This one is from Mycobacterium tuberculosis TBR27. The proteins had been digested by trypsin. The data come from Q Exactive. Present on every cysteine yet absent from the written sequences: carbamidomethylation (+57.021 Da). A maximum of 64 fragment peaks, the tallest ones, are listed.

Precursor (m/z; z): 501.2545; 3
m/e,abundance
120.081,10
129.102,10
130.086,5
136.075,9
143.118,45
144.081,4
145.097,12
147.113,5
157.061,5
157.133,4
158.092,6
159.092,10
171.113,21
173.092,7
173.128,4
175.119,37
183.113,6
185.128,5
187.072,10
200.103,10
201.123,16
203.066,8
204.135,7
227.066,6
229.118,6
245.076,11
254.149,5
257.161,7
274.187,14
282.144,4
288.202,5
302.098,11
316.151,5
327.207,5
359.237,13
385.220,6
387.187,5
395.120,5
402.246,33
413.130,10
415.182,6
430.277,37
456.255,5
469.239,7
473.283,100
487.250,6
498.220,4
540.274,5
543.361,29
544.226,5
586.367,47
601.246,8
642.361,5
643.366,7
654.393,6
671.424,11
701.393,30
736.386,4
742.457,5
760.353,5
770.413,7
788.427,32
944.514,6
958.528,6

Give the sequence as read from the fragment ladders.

Neutral mass 1500.742 Da (precursor m/z 501.2545, 3+).

We read the y series from the C-terminus, starting from water plus a proton (19.018):
y1 175.119: +156.101 = R
y2 274.187: +99.068 = V
y3 402.246: +128.059 = Q
y4 473.283: +71.037 = A
y5 586.367: +113.084 = L/I
y6 701.393: +115.026 = D
y7 788.427: +87.034 = S
y9 958.528: +170.101 = a gap that may be A + V, or G + L/I (this step gives no order)
Subtract the last y ion from the whole peptide (MH+): 543.22 = an unread stretch

With a proton (1.007) as the starting point, the b ladder from the N-terminus reads:
b2 171.113: +170.106 = a gap that may be A + V, or G + L/I (this step gives no order)
b4 415.182: +244.069 = a gap that may be D + E, or M(+15.99) + P (this step gives no order)
b5 544.226: +129.044 = E
b6 601.246: +57.020 = G

Across the two ladders, b 601.246 to the complement of y 788.427: 113.08 = L/I

What the steps support is [gap 170.106][gap 244.069]EGLSDLAQVR; they leave the rest open. L is written for L/I.

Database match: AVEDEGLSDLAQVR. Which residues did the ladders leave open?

The gap of 170.106 is AV, calculated 170.106.
The gap of 244.069 is ED, calculated 244.070.
The peptide's calculated mass is 1500.742 Da.

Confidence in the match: very high
What each peak is: 143.118 (a2) | 157.133 (internal LA-CO) | 158.092 (y1-NH3) | 171.113 (b2) | 173.128 (internal LS-CO) | 175.119 (y1) | 183.113 (internal LS-H2O) | 185.128 (internal LA) | 187.072 (internal EG) | 200.103 (internal AQ) | 201.123 (internal LS) | 203.066 (internal SD) | 227.066 (internal ED-H2O) | 229.118 (internal VE) | 245.076 (internal ED) | 257.161 (y2-NH3) | 274.187 (y2) | 282.144 (b3-H2O) | 302.098 (internal DEG) | 316.151 (internal LSD) | 385.220 (y3-NH3) | 387.187 (a4) | 402.246 (y3) | 415.182 (b4) | 456.255 (y4-NH3) | 473.283 (y4) | 544.226 (b5) | 586.367 (y5) | 601.246 (b6) | 701.393 (y6) | 770.413 (y7-H2O) | 788.427 (y7) | 958.528 (y9)
Another precursor seems to contribute: TAGGSLASDAQLAALR, charge 3, m/z 501.27; its peaks: 173.092 (b2) | 288.202 (y2) | 359.237 (y3) | 430.277 (y4) | 487.250 (b6) | 543.361 (y5) | 671.424 (y6) | 742.457 (y7) | 760.353 (b9) | 944.514 (y9)